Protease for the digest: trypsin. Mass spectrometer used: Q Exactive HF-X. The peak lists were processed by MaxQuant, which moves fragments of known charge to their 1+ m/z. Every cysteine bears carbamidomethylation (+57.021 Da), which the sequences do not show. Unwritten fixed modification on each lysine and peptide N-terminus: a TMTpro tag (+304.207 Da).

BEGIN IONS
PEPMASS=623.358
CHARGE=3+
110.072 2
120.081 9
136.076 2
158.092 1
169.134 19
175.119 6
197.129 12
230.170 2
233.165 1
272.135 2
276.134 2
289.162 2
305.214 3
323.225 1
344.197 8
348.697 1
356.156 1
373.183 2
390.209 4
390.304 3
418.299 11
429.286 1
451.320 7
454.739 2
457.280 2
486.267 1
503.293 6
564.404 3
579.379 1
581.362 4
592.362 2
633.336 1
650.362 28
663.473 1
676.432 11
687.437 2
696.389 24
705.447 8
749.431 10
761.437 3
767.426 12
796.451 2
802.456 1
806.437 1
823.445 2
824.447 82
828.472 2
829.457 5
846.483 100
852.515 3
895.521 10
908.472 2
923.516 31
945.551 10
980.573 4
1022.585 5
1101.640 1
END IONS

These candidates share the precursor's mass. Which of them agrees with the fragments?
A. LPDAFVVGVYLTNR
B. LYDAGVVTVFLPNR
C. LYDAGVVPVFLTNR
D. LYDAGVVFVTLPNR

C, i.e. LYDAGVVPVFLTNR. Matched b and y ions: 5 for A, 12 for B, 16 for C and 12 for D.

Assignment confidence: 99%
Fragment assignments:
- 175.119: y1
- 289.162: y2
- 390.209: y3
- 503.293: y4
- 650.362: y5
- 749.431: y6
- 846.483: y7
- 945.551: y8
- 1101.640: y10
- 418.299: b1
- 581.362: b2
- 696.389: b3
- 767.426: b4
- 824.447: b5
- 923.516: b6
- 1022.585: b7
- 158.092: y1-NH3
- 272.135: y2-NH3
- 373.183: y3-NH3
- 486.267: y4-NH3
- 633.336: y5-NH3
- 828.472: y7-H2O
- 829.457: y7-NH3
- 806.437: b5-H2O
- 390.304: a1
- 796.451: a5
- 895.521: a6
- 169.134: VP-CO internal
- 197.129: VP internal
- 344.197: PVF internal
- 457.280: PVFL internal
- 120.081: Imm-F
- 136.076: Imm-Y
- 305.214: whole tag